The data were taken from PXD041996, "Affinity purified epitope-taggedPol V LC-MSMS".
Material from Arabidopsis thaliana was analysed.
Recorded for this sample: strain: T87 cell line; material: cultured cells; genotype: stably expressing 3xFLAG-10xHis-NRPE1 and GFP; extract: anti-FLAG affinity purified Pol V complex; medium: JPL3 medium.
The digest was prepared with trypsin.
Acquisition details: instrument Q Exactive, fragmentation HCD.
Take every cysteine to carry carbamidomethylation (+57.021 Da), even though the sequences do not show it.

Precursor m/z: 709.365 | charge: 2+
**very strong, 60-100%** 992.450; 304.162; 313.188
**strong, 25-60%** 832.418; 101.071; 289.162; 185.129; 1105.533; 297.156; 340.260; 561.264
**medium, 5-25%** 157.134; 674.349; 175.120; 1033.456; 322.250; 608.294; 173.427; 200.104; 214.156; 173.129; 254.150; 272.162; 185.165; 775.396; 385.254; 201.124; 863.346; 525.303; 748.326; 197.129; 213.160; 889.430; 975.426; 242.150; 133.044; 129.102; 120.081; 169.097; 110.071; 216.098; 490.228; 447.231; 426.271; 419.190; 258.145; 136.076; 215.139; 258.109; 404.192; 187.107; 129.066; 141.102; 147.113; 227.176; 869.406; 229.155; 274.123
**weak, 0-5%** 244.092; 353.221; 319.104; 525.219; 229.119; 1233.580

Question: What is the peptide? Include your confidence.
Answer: LAQICGTIAADER
P(correct): 90%
Alternative assignments: -

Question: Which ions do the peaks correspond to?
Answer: 101.071 Q immonium, 133.044 C(cam) immonium, 157.134 a2, 175.120 y1, 185.129 b2, 197.129 internal TI-H2O, 200.104 internal AQ, 214.156 internal QI-CO, 215.139 internal TI, 242.150 internal QI, 258.109 internal AAD, 274.123 internal IC, 304.162 y2, 313.188 b3, 419.190 y3, 426.271 b4, 490.228 y4, 561.264 y5, 608.294 y11-H2O(2+), 674.349 y6, 775.396 y7, 832.418 y8, 975.426 y9-NH3, 992.450 y9, 1105.533 y10
Further peaks fit a co-eluting peptide: LASIGLDNTEDNR, charge 2, m/z 709.35; its peaks: 272.162 b3, 289.162 y2, 404.192 y3, 748.326 y6, 863.346 y7, 1033.456 y9, 1233.580 y11